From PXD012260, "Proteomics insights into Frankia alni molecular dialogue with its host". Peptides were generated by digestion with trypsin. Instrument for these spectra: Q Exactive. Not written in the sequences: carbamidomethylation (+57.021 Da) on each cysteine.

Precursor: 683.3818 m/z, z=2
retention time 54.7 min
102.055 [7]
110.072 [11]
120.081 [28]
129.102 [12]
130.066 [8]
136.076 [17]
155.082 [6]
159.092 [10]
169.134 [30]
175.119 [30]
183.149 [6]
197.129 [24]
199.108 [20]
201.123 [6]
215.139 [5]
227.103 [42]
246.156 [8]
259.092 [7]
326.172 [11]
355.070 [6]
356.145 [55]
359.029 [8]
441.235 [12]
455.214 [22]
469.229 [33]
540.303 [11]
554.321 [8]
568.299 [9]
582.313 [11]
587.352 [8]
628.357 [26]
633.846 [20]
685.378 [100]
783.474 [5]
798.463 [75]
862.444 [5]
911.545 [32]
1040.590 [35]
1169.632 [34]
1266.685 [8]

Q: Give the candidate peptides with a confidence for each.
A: VPEEILGPWVAR - 99%

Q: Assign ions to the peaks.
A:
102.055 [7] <imm E>
110.072 [11] <unassigned>
120.081 [28] <unassigned>
129.102 [12] <unassigned>
130.066 [8] <unassigned>
136.076 [17] <unassigned>
155.082 [6] <int. GP>
159.092 [10] <imm W>
169.134 [30] <a2>
175.119 [30] <y1>
183.149 [6] <unassigned>
197.129 [24] <b2>
199.108 [20] <int. PE-CO>
201.123 [6] <unassigned>
215.139 [5] <unassigned>
227.103 [42] <int. PE>
246.156 [8] <y2>
259.092 [7] <int. EE>
326.172 [11] <b3>
355.070 [6] <unassigned>
356.145 [55] <int. PEE>
359.029 [8] <unassigned>
441.235 [12] <unassigned>
455.214 [22] <b4>
469.229 [33] <int. PEEI>
540.303 [11] <a5>
554.321 [8] <unassigned>
568.299 [9] <b5>
582.313 [11] <int. PEEIL>
587.352 [8] <unassigned>
628.357 [26] <y5>
633.846 [20] <y11++>
685.378 [100] <y6>
783.474 [5] <unassigned>
798.463 [75] <y7>
862.444 [5] <unassigned>
911.545 [32] <y8>
1040.590 [35] <y9>
1169.632 [34] <y10>
1266.685 [8] <y11>